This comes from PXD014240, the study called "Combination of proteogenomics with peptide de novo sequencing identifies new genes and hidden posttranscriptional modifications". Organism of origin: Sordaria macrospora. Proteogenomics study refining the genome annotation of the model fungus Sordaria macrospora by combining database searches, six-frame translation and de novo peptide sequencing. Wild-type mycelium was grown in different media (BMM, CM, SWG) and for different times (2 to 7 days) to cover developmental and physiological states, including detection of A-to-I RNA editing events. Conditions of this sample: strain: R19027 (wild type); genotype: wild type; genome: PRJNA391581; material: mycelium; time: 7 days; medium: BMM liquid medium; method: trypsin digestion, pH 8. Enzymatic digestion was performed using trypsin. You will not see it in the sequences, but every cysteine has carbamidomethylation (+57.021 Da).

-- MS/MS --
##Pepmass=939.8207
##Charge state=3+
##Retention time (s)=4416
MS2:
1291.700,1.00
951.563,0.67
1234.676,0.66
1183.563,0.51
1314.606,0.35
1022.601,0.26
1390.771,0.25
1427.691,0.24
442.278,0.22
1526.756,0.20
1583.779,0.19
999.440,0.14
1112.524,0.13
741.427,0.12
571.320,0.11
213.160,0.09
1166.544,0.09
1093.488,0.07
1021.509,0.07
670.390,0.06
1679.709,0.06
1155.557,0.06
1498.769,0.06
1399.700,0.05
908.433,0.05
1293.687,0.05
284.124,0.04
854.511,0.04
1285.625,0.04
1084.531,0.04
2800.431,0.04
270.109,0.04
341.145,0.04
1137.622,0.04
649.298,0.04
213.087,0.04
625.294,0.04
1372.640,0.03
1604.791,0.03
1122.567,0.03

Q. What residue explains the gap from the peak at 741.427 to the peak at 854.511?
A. Subtraction gives 113.084, which matches the residue mass of leucine or isoleucine (L/I) (113.084).

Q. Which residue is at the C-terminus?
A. Residue: arginine (R).

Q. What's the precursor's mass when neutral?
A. 2816.440 Da [(m/z − 1.00728) × 3].

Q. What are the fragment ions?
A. y4 (442.278), y5 (571.320), y6 (670.390), y7 (741.427), y8 (854.511), y9 (951.563), y10 (1022.601), y11 (1137.622), y12 (1234.676), y13 (1291.700), y14 (1390.771), b11 (999.440), b12 (1112.524), b13 (1183.563), b14 (1314.606), b15 (1427.691), b16 (1526.756), b17 (1583.779), b13-NH3 (1166.544), b14-NH3++ (649.298), a12 (1084.531), a15 (1399.700), a16 (1498.769), internal-PD (213.087), internal-LV (213.160), internal-GPD (270.109), internal-PDA (284.124), internal-GPDA (341.145)

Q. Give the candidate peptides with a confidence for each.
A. GNARPTGGAGCIAMLVGPDAPIAVEPGLR
Conf.: high, 99%

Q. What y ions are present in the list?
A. y4, y5, y6, y7, y8, y9, y10, y11, y12, y13 and y14.